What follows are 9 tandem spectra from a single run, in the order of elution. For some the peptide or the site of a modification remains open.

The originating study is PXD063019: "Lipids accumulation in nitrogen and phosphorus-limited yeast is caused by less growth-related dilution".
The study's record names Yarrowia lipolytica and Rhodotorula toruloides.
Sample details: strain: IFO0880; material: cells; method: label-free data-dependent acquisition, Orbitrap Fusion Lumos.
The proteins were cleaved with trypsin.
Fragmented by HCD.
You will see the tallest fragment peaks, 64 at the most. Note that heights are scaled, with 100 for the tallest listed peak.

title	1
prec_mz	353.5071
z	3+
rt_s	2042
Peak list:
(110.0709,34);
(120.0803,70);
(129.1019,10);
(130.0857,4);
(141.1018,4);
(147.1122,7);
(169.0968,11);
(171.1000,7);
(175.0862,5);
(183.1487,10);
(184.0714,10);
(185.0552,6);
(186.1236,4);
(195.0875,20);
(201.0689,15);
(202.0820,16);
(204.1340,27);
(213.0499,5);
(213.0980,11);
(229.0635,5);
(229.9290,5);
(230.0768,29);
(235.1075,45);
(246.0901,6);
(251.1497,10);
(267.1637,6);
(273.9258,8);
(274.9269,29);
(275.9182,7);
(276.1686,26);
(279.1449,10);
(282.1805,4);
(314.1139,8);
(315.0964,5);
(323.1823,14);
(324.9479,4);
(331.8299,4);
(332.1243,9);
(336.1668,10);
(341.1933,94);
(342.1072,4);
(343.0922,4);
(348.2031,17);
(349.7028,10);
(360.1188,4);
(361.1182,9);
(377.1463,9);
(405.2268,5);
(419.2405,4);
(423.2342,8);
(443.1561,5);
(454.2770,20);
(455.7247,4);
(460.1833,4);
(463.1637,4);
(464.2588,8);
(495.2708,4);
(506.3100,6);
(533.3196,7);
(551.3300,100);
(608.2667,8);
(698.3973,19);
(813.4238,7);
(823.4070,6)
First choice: MNDFPIHGK
Estimated probability: 99%
Cleavages seen: 7 of 8
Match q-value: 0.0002
What each peak is: y1 = 147.11 | y2 = 204.13 | y3 = 341.19 | y3^2 = 171.10 | y4 = 454.28 | y5 = 551.33 | y5^2 = 276.17 | y6 = 698.40 | y6^2 = 349.70 | y7 = 813.42 | b2 = 246.09 | b3 = 361.12 | y1-H2O = 129.10 | y1-NH3 = 130.09 | y2-H2O = 186.12 | y3-H2O = 323.18 | y8-NH3^2 = 455.72 | b2-NH3 = 229.06 | internal-HG = 195.09 | internal-ND-CO = 202.08 | internal-ND = 230.08 | internal-IH = 251.15 | internal-PIH = 348.20 | internal-NDF = 377.15 | internal-PIHG = 405.23 | internal-FPIH = 495.27 | immonium H = 110.07 | immonium F = 120.08

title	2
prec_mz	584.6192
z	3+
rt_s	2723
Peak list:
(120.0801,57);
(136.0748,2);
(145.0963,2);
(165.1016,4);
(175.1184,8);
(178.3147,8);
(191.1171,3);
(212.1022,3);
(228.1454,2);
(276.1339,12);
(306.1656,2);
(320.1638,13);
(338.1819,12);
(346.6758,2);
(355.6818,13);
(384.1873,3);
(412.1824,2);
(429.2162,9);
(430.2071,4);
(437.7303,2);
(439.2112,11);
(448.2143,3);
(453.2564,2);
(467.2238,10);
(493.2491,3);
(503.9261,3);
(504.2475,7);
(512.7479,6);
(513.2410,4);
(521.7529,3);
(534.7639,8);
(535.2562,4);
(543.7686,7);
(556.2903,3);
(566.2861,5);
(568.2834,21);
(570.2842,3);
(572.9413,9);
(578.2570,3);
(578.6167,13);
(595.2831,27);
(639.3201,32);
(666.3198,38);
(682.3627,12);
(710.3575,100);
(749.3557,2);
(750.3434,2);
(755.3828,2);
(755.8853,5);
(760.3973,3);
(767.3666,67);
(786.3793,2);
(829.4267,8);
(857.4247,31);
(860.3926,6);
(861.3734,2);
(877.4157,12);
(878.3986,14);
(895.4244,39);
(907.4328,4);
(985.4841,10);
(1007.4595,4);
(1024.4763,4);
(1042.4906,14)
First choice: ARGPADAAFQTAQEYR
Estimated probability: 99%
Cleavages seen: 12 of 15
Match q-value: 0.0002
What each peak is: y1 = 175.12 | y2 = 338.18 | y3 = 467.22 | y4 = 595.28 | y5 = 666.32 | y6 = 767.37 | y6^2 = 384.19 | y7 = 895.42 | y7^2 = 448.21 | y8 = 1042.49 | y8^2 = 521.75 | b2 = 228.15 | b5 = 453.26 | b6 = 568.28 | b7 = 639.32 | b7^2 = 320.16 | b8 = 710.36 | b8^2 = 355.68 | b9 = 857.42 | b9^2 = 429.22 | b10 = 985.48 | b10^2 = 493.25 | b11^2 = 543.77 | y4-NH3 = 578.26 | y6-H2O = 749.36 | y6-NH3 = 750.34 | y7-H2O = 877.42 | y7-NH3 = 878.40 | y7-H2O^2 = 439.21 | y8-H2O = 1024.48 | y8-H2O^2 = 512.75 | y8-NH3^2 = 513.24 | b6-NH3^2 = 276.13 | b8-H2O^2 = 346.68 | b11-H2O^2 = 534.76 | b11-NH3^2 = 535.26 | b12-H2O^2 = 570.28 | a8 = 682.36 | a9 = 829.43 | precursor-H2O^3 = 578.62 | immonium F = 120.08 | immonium Y = 136.07

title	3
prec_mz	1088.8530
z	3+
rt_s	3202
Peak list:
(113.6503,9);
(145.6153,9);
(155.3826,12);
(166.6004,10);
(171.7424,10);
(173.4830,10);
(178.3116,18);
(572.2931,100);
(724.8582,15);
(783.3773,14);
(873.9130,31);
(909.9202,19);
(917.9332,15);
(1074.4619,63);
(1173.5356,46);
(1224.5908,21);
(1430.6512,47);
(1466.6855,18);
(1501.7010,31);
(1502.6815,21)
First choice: RQQGGGAQQGGQAGAGGPSLAGTVVGNESDPNWR
Estimated probability: 60%
What each peak is: y4 = 572.29 | y9 = 1074.46 | y10 = 1173.54 | y13 = 1430.65 | y14 = 1501.70 | b8 = 783.38 | b13 = 1224.59 | b17 = 1466.69 | b21^2 = 917.93 | b20-NH3^2 = 873.91

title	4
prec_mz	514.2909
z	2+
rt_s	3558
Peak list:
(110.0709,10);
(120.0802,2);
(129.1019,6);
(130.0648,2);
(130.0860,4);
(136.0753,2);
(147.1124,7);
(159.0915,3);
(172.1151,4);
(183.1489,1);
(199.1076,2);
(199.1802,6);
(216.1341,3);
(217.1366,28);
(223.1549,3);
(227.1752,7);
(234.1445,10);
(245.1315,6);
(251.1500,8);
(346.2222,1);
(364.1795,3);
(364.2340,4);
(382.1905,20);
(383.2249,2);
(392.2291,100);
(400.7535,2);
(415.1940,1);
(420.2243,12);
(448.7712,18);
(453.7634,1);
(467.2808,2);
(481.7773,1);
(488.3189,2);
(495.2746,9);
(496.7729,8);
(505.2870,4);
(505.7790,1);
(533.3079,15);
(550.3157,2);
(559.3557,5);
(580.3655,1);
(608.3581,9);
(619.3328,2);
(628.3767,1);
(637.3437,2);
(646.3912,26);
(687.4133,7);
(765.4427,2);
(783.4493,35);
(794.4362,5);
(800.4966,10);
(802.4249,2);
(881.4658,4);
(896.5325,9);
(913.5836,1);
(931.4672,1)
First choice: MLHLIWSK
Estimated probability: 99%
Cleavages seen: 7 of 7
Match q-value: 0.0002
What each peak is: y1 = 147.11 | y2 = 234.14 | y3 = 420.22 | y4 = 533.31 | y5 = 646.39 | y6 = 783.45 | y6^2 = 392.23 | y7 = 896.53 | y7^2 = 448.77 | b2 = 245.13 | b3 = 382.19 | b4 = 495.27 | b5 = 608.36 | b6 = 794.44 | b7 = 881.47 | y1-H2O = 129.10 | y1-NH3 = 130.09 | y2-H2O = 216.13 | y5-H2O = 628.38 | y6-H2O = 765.44 | y6-H2O^2 = 383.22 | b3-H2O = 364.18 | a2 = 217.14 | a4 = 467.28 | a5 = 580.37 | precursor-H2O^2 = 505.29 | precursor-NH3^2 = 505.78 | internal-LI-CO = 199.18 | internal-LH-CO = 223.15 | internal-LI = 227.18 | internal-LH = 251.15 | internal-LHL = 364.23 | internal-HLIW = 550.32 | immonium H = 110.07 | immonium W = 159.09

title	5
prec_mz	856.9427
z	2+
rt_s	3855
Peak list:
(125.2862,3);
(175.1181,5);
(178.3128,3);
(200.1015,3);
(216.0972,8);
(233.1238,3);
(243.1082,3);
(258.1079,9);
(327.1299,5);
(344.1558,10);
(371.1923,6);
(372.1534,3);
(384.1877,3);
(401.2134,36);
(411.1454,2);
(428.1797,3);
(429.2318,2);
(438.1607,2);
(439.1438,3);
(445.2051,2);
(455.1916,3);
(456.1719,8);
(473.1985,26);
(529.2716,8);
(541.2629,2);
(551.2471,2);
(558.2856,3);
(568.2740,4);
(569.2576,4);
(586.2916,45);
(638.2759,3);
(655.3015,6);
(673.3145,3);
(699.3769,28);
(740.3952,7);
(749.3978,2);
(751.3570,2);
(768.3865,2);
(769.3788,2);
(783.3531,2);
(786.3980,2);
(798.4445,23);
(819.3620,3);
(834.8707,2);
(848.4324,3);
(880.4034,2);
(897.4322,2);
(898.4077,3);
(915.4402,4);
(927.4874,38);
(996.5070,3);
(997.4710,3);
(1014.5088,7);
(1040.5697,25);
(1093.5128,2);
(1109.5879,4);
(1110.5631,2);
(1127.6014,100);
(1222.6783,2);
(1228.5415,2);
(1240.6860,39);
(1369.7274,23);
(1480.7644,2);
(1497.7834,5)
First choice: TNQEISLEVLGQPER
Estimated probability: 50%
Also possible: TNQELSLEVLGQPER (50%)
Mass alone cannot separate the I and L versions.
What each peak is under the best match: y1 = 175.12 | y3 = 401.21 | y4 = 529.27 | y6 = 699.38 | y7 = 798.44 | y8 = 927.49 | y9 = 1040.57 | y11 = 1240.69 | y12 = 1369.73 | y13 = 1497.78 | y13^2 = 749.40 | b2 = 216.10 | b3 = 344.16 | b4 = 473.20 | b6 = 673.31 | b7 = 786.40 | b8 = 915.44 | b9 = 1014.51 | b10 = 1127.60 | y3-NH3 = 384.19 | y11-H2O = 1222.68 | y13-NH3 = 1480.76 | y13-H2O^2 = 740.40 | b3-NH3 = 327.13 | b4-H2O = 455.19 | b4-NH3 = 456.17 | b5-H2O = 568.27 | b5-NH3 = 569.26 | b6-H2O = 655.30 | b7-H2O = 768.39 | b8-H2O = 897.43 | b8-NH3 = 898.41 | b9-H2O = 996.51 | b10-H2O = 1109.59 | b10-NH3 = 1110.56 | a4 = 445.21 | precursor-NH3^2 = 848.43 | internal-NQ = 243.11 | internal-QE = 258.11 | internal-QEI = 371.19 | internal-NQE = 372.15 | internal-SLEV = 429.23

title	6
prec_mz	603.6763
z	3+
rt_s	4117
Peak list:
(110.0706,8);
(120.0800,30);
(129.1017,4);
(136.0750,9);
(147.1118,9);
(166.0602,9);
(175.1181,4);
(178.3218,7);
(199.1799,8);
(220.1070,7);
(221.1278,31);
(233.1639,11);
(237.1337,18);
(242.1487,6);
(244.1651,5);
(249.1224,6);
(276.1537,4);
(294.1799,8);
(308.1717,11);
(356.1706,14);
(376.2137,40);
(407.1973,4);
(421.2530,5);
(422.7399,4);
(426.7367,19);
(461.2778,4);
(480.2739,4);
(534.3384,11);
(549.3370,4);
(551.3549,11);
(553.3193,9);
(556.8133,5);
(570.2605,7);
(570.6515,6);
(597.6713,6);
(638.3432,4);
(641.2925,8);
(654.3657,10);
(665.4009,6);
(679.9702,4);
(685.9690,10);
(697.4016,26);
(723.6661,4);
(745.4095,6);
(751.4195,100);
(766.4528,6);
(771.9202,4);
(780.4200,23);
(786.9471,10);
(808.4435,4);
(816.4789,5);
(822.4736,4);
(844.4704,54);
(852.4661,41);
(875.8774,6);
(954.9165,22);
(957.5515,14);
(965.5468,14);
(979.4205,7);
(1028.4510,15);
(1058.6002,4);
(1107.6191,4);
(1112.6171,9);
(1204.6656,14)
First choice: VHALLYFITPTGHALR
Estimated probability: 99%
Cleavages seen: 12 of 15
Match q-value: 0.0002
What each peak is: y1 = 175.12 | y5 = 553.32 | y6 = 654.37 | y7 = 751.42 | y7^2 = 376.21 | y8 = 852.47 | y8^2 = 426.74 | y9 = 965.55 | y10 = 1112.62 | y10^2 = 556.81 | y11^2 = 638.34 | y14^2 = 786.95 | y15^3 = 570.65 | b2 = 237.13 | b3 = 308.17 | b4 = 421.25 | b5 = 534.34 | b6 = 697.40 | b7 = 844.47 | b7^2 = 422.74 | b8 = 957.55 | b9 = 1058.60 | a7 = 816.48 | precursor-H2O^3 = 597.67 | internal-ALLY = 461.28 | immonium H = 110.07 | immonium F = 120.08 | immonium Y = 136.08

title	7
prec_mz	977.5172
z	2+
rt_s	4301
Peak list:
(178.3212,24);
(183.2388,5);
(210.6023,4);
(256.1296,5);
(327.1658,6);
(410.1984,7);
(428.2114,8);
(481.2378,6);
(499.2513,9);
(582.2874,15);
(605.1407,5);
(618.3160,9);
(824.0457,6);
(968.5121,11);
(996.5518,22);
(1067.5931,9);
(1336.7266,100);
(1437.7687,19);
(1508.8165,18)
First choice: TATTAATPTAAPALQLC[Nethylmaleimide]VK
Estimated probability: 90%
Cleavages seen: 5 of 18
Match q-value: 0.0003
What each peak is: y8 = 996.55 | y9 = 1067.59 | y12 = 1336.73 | y13 = 1437.77 | y14 = 1508.82 | b7 = 618.32 | b3-H2O = 256.13 | b5-H2O = 428.21 | b6-H2O = 499.25 | precursor-H2O^2 = 968.51

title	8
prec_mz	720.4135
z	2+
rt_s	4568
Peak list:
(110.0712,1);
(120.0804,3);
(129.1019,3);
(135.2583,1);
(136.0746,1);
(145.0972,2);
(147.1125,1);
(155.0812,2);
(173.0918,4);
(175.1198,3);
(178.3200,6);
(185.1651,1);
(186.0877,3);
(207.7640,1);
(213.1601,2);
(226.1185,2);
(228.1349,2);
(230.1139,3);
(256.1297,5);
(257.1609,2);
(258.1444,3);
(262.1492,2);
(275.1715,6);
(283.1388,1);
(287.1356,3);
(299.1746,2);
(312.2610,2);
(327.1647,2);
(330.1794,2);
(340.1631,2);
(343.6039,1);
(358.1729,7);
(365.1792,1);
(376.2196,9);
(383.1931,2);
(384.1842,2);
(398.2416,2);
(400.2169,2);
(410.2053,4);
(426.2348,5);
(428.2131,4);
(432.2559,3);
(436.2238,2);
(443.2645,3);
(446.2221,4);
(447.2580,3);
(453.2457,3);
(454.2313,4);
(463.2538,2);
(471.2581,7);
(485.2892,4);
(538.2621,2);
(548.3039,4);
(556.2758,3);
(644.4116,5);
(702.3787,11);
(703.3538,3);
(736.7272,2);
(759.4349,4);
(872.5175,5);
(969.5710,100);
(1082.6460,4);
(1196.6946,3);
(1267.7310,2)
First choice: ATANLPIDLVAVSR
Estimated probability: 99%
Cleavages seen: 10 of 13
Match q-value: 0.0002
What each peak is: y1 = 175.12 | y2 = 262.15 | y4 = 432.26 | y6 = 644.41 | y7 = 759.43 | y8 = 872.52 | y9 = 969.57 | y9^2 = 485.29 | y10 = 1082.65 | y11 = 1196.69 | y12 = 1267.73 | b2 = 173.09 | b4 = 358.17 | b5 = 471.26 | b2-H2O = 155.08 | b3-H2O = 226.12 | b4-H2O = 340.16 | b5-H2O = 453.25 | b5-NH3 = 454.23 | a2 = 145.10 | a4 = 330.18 | internal-LV-CO = 185.17 | internal-AN = 186.09 | internal-LV = 213.16 | internal-NL = 228.13 | internal-AVS = 258.14 | internal-TAN = 287.14 | internal-TANL = 400.22

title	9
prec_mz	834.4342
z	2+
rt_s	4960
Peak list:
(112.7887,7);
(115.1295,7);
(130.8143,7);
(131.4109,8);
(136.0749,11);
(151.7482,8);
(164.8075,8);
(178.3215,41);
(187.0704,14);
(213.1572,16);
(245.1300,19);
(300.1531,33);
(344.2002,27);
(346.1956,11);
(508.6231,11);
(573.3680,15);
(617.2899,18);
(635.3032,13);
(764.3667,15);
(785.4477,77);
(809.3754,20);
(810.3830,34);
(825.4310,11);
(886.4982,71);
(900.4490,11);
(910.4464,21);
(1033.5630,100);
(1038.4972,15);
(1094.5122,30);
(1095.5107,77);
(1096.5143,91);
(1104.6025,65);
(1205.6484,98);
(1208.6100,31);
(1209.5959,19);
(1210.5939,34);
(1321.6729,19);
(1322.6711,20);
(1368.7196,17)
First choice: GELYTAFTPDLTALR
Estimated probability: 99%
Cleavages seen: 8 of 14
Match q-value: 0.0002
What each peak is: y5 = 573.37 | y7 = 785.45 | y8 = 886.50 | y9 = 1033.56 | y10 = 1104.60 | y11 = 1205.65 | y12 = 1368.72 | b2 = 187.07 | b3 = 300.15 | b6 = 635.30 | b10 = 1095.51 | b6-H2O = 617.29 | b7-H2O = 764.37 | precursor-H2O^2 = 825.43 | immonium Y = 136.07 | b10 13C = 1096.51